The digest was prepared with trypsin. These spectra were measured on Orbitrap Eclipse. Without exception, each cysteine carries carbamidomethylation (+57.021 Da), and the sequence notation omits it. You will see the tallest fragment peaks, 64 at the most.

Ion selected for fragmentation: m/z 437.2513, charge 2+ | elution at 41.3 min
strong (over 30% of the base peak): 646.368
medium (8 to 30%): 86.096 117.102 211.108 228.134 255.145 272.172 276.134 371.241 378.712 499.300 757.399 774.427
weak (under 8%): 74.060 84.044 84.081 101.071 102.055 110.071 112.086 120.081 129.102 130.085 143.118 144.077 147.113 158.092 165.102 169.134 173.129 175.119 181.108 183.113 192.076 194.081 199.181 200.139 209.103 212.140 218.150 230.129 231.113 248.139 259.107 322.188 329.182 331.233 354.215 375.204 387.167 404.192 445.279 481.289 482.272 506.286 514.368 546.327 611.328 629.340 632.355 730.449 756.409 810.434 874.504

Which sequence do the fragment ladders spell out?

Converting the precursor at m/z 437.2513 (2+) to neutral mass gives 872.488 Da.

Take water plus a proton (19.018) as the start and read the y series from the C-terminus:
y1 175.119: +156.101 = R
y2 272.172: +97.053 = P
y3 371.241: +99.069 = V
y4 499.300: +128.059 = Q
y5 646.368: +147.068 = F
y6 774.427: +128.059 = Q
Remaining mass between the last y ion and MH+: 99.07 = V

Reading the b ions from the N-terminus, with a proton (1.007) as the start:
b2 228.134: +227.127 = maybe A + R, or L/I + N, or Q + V; order not shown
b3 375.204: +147.070 = F

The matching peptide is VQFQVPR; 872.487 Da is its calculated mass.

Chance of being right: 99%
What each peak is:
y1	175.119
y2	272.172
y3	371.241
y4	499.300
y5	646.368
y6	774.427
b2	228.134
b3	375.204
y1-NH3	158.092
y2-NH3	255.145
y3-NH3	354.215
y4-H2O	481.289
y4-NH3	482.272
y5-NH3	629.340
y6-NH3	757.399
b2-NH3	211.108
a2	200.139
internal QF-CO	248.139
internal QF	276.134
internal QFQ	404.192
Q-NH3 immonium	84.044
Q immonium	101.071
R-NH3 immonium	112.086
F immonium	120.081